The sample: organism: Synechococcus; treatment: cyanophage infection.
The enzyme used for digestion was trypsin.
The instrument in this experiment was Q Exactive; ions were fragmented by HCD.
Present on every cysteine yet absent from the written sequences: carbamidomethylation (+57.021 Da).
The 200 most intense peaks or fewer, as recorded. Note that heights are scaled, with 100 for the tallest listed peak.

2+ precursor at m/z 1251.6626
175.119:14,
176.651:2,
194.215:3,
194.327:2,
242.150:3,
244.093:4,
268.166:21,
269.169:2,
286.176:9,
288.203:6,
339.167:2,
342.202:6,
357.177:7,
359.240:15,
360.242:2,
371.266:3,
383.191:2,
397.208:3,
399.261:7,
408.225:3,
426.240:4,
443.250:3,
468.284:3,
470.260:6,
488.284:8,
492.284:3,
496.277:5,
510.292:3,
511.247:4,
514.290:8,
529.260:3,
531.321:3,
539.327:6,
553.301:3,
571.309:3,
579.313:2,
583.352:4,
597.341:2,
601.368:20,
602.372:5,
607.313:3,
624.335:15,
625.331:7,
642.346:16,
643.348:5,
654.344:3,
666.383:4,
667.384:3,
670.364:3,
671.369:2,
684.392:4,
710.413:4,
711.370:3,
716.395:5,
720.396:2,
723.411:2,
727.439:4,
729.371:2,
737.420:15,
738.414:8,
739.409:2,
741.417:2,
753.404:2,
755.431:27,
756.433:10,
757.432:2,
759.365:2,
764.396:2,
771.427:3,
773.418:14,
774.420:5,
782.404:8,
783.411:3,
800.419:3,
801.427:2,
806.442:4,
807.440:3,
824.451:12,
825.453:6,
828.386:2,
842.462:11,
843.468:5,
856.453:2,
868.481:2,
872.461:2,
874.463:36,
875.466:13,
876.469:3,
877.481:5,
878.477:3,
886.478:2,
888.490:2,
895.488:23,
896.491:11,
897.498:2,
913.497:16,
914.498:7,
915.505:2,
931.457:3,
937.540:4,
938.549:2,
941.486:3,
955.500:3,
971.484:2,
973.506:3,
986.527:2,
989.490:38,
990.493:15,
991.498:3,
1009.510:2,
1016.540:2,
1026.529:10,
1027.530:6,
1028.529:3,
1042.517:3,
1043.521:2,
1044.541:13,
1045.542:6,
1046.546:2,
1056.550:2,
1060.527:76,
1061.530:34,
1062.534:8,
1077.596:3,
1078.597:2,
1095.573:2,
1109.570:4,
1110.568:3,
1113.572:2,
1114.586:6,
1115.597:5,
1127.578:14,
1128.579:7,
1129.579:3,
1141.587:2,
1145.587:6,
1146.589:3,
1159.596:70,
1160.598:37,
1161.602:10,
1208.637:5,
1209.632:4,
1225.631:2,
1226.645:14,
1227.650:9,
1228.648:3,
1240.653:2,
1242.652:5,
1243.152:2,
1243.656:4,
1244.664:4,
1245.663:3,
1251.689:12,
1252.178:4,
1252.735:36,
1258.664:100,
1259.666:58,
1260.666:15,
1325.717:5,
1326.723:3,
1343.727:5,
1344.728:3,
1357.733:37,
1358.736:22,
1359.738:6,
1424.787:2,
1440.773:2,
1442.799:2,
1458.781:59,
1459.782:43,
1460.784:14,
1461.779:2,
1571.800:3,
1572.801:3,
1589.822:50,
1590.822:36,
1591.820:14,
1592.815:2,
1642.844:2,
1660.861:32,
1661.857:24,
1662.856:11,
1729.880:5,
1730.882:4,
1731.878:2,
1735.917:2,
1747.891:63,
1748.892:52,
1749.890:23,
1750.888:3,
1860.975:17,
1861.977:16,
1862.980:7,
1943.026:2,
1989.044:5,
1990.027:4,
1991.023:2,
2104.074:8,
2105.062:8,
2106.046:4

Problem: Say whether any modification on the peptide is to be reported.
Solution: No modification to report.

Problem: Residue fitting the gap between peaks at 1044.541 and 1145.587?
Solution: Difference 101.046, in line with threonine (T) (residue mass 101.048).

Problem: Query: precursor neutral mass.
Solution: 2501.311 Da. Working: subtract the proton mass 1.00728 from the m/z, then multiply by 2.

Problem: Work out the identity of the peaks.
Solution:
m/z 175.12: y1
m/z 242.15: int(QL)
m/z 244.09: int(DQ)
m/z 268.17: b3-H2O
m/z 269.17: b3-H2O+i
m/z 286.18: b3
m/z 288.20: y2
m/z 342.20: int(LLD)
m/z 357.18: int(LDQ)
m/z 359.24: y3
m/z 360.24: y3+i
m/z 371.27: a4
m/z 399.26: b4
m/z 443.25: int(TLLD)
m/z 470.26: int(LLDQ)
m/z 488.28: y4
m/z 496.28: b5-H2O
m/z 514.29: b5
m/z 583.35: y5-H2O
m/z 601.37: y5
m/z 602.37: y5+i
m/z 624.34: b6-H2O
m/z 642.35: b6
m/z 643.35: b6+i
m/z 670.36: y13-H2O²⁺
m/z 716.40: y6
m/z 727.44: a7
m/z 737.42: b7-H2O
m/z 755.43: b7
m/z 756.43: b7+i
m/z 757.43: b7+2i
m/z 773.42: y7
m/z 774.42: y7+i
m/z 824.45: b8-H2O
m/z 825.45: b8-H2O+i
m/z 842.46: b8
m/z 843.47: b8+i
m/z 856.45: y8-H2O
m/z 874.46: y8
m/z 875.47: y8+i
m/z 876.47: y8+2i
m/z 895.49: b9-H2O
m/z 896.49: b9-H2O+i
m/z 897.50: b9-H2O+2i
m/z 913.50: b9
m/z 914.50: b9+i
m/z 915.51: b9+2i
m/z 971.48: y9-H2O
m/z 989.49: y9
m/z 990.49: y9+i
m/z 991.50: y9+2i
m/z 1016.54: a10
m/z 1026.53: b10-H2O
m/z 1027.53: b10-H2O+i
m/z 1028.53: b10-H2O+2i
m/z 1042.52: y10-H2O
m/z 1043.52: y10-H2O+i
m/z 1044.54: b10
m/z 1045.54: b10+i
m/z 1046.55: b10+2i
m/z 1060.53: y10
m/z 1061.53: y10+i
m/z 1062.53: y10+2i
m/z 1127.58: b11-H2O
m/z 1128.58: b11-H2O+i
m/z 1129.58: b11-H2O+2i
m/z 1141.59: y11-H2O
m/z 1145.59: b11
m/z 1146.59: b11+i
m/z 1159.60: y11
m/z 1160.60: y11+i
m/z 1161.60: y11+2i
m/z 1226.65: b12-H2O
m/z 1227.65: b12-H2O+i
m/z 1228.65: b12-H2O+2i
m/z 1240.65: y12-H2O
m/z 1242.65: parent-H2O²⁺
m/z 1243.15: parent-H2O²⁺+i
m/z 1243.66: parent-H2O²⁺+2i
m/z 1258.66: y12
m/z 1259.67: y12+i
m/z 1260.67: y12+2i
m/z 1325.72: b13-H2O
m/z 1326.72: b13-H2O+i
m/z 1343.73: b13
m/z 1344.73: b13+i
m/z 1357.73: y13
m/z 1358.74: y13+i
m/z 1359.74: y13+2i
m/z 1424.79: b14-H2O
m/z 1440.77: y14-H2O
m/z 1442.80: b14
m/z 1458.78: y14
m/z 1459.78: y14+i
m/z 1460.78: y14+2i
m/z 1461.78: y14+3i
m/z 1571.80: y15-H2O
m/z 1572.80: y15-H2O+i
m/z 1589.82: y15
m/z 1590.82: y15+i
m/z 1591.82: y15+2i
m/z 1592.82: y15+3i
m/z 1642.84: y16-H2O
m/z 1660.86: y16
m/z 1661.86: y16+i
m/z 1662.86: y16+2i
m/z 1747.89: y17
m/z 1748.89: y17+i
m/z 1749.89: y17+2i
m/z 1750.89: y17+3i
m/z 1860.98: y18
m/z 1861.98: y18+i
m/z 1862.98: y18+2i
m/z 1989.04: y19
m/z 2104.07: y20
m/z 2105.06: y20+i

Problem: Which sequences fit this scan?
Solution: ATLLDQLSAMTVVVADTGDLEAIR
Confidence: 0.99

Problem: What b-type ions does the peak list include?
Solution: b3, b4, b5, b6, b7, b8, b9, b10, b11, b13 and b14.

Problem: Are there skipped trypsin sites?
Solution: Missed sites: 0.

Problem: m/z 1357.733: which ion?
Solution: m/z 1357.733 is y13: the last 13 residues (VVVADTGDLEAIR), charge 1+.

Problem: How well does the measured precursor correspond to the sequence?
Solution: That is an error of +2.4 ppm, since the calculated m/z is 1251.6596.